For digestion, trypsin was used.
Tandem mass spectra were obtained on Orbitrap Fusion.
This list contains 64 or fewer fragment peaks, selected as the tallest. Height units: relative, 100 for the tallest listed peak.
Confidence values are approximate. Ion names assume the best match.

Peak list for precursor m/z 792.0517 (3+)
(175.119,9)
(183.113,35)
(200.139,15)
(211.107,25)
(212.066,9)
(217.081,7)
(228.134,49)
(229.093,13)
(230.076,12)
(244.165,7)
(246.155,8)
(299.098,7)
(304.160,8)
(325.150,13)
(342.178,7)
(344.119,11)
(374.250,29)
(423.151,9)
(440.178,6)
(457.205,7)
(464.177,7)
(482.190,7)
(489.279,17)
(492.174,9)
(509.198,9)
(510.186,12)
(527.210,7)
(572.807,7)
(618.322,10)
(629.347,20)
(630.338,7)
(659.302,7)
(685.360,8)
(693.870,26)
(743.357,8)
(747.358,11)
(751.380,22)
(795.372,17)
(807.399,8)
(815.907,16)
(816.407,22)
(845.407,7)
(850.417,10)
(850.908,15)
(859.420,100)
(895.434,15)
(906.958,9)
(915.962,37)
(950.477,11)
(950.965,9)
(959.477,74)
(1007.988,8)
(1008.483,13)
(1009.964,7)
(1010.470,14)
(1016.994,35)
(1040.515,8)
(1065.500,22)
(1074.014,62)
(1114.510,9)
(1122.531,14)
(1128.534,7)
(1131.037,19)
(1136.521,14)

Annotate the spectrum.
374.250,y3+ +RAK
489.279,y4+ +D
618.322,y5+ +E
747.358,y6+ +E
572.807,y9++ +RQI
629.347,y10++ +I
693.870,y11++ +E
751.380,y12++ +D
815.907,y13++ +E
859.420,y14++ +S
915.962,y15++ +L
959.477,y16++ +S
1016.994,y17++ +D
1074.014,y18++ +N
1131.037,y19++ +N
228.134,b2+ +LN
342.178,b3+ +N
457.205,b4+ +D
1114.510,b19++
685.360,y11-NH3++
807.399,y13-NH3++
850.417,y14-H2O++
850.908,y14-NH3++
906.958,y15-H2O++
950.477,y16-H2O++
950.965,y16-NH3++
1007.988,y17-H2O++
1008.483,y17-NH3++
1065.500,y18-NH3++
1122.531,y19-NH3++
211.107,b2-NH3+
325.150,b3-NH3+
440.178,b4-NH3+
527.210,b5-NH3+
200.139,a2+
217.081,internal-SE
229.093,internal-NN
230.076,internal-ND
344.119,internal-NND
816.407,y13++ M+1

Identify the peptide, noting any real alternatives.
LNNDSLSEDEIRQIEEDRAK - 0.99

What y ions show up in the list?
y3, y4, y5, y6, y9, y10, y11, y12, y13, y14, y15, y16, y17, y18 and y19.

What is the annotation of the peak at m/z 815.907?
mz=815.907; ion=y13++; description=the last 13 residues (EDEIRQIEEDRAK), charge 2+

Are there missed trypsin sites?
2 altogether: after R12 and R18.

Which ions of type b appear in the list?
b2, b3, b4 and b19.